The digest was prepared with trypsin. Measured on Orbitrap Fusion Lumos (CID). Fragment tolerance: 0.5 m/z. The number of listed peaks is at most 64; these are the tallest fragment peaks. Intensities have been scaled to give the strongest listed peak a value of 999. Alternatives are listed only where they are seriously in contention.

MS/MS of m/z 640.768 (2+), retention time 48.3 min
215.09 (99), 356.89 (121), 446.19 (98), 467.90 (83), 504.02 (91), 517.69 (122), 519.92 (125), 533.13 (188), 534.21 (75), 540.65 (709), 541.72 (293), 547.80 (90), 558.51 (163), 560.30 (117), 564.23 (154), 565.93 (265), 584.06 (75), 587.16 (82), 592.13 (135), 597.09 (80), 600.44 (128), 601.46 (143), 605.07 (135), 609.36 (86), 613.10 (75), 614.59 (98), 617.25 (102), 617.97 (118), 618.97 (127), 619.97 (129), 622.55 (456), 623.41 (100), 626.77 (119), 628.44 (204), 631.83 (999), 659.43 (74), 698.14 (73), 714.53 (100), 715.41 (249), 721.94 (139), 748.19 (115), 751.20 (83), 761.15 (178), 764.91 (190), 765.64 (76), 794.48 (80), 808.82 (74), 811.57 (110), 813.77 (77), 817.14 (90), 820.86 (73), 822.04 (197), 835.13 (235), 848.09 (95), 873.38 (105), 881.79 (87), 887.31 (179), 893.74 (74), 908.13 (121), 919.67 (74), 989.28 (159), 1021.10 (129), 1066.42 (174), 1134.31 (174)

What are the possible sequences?
VDSAFC[Nethylmaleimide]SAC[Nethylmaleimide]K - confident

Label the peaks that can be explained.
215.09 b2, 446.19 y3, 533.13 y4, 534.21 y4 M+1, 631.83 precursor-H2O^2+, 748.19 b6, 761.15 y5, 817.14 b7-H2O, 835.13 b7, 908.13 y6, 1066.42 y8, 1134.31 b9

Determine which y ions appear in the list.
y3, y4, y5, y6 and y8.